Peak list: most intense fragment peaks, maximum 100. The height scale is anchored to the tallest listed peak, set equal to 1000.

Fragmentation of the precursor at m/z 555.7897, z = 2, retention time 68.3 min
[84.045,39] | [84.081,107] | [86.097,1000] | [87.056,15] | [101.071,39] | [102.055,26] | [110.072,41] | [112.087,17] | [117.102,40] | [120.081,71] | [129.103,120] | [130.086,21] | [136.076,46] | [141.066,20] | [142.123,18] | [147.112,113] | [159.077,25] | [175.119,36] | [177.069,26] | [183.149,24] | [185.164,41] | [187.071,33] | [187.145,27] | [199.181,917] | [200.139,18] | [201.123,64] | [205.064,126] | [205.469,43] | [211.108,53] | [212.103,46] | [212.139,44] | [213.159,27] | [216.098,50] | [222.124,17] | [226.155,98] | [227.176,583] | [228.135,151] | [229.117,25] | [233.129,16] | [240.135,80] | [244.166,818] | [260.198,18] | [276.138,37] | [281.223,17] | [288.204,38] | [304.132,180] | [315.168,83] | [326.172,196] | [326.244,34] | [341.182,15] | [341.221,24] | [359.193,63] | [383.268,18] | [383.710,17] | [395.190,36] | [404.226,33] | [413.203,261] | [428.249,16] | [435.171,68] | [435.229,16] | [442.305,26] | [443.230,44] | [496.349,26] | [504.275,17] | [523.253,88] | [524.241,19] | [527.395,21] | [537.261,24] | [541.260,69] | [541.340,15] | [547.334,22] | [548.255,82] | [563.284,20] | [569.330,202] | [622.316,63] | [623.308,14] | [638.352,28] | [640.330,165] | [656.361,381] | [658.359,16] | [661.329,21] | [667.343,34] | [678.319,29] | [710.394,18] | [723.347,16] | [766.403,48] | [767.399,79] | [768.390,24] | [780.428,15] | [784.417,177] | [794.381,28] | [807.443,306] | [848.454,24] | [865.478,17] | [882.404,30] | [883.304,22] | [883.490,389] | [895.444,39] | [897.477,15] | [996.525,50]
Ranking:
  M[+15.9949]GVPYC[+71.0371]IIK - 65%
Precursor neutral mass: 1109.565 Da
Peak identities:
K-NH3 immonium	84.081
L/I immonium	86.097
y1-H2O+	129.103
y1-NH3+	130.086
Y immonium	136.076
b2-CH4SO+	141.066
y1+	147.112
a2+	177.069
b2+	205.064
b3-CH4SO+	240.135
y2+	260.198
a3+	276.138
b3+	304.132
y6++	404.226
int PYC[+71.0371]	435.171
y4+	547.334
int PYC[+71.0371]I	548.255
y5+	710.394
y6+	807.443

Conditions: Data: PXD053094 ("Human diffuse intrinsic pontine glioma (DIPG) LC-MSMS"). Sample origin: Homo sapiens. The study examines how H3.3K27M oncohistones drive CREB5/ID1 expression to sustain stem-like states in diffuse intrinsic pontine glioma cells, and how CREB5 cooperates with BRG1. Flag-tag immunoprecipitation coupled with mass spectrometry was used to identify interaction partners of a Flag-tagged bait, compared with an empty-vector control. Experimental condition: material: anti-Flag immunoprecipitate from whole-cell lysate; extract: Flag affinity pull-down, SDS-PAGE gel bands. Proteolytic enzyme: trypsin. Instrument: Q Exactive HF, HCD.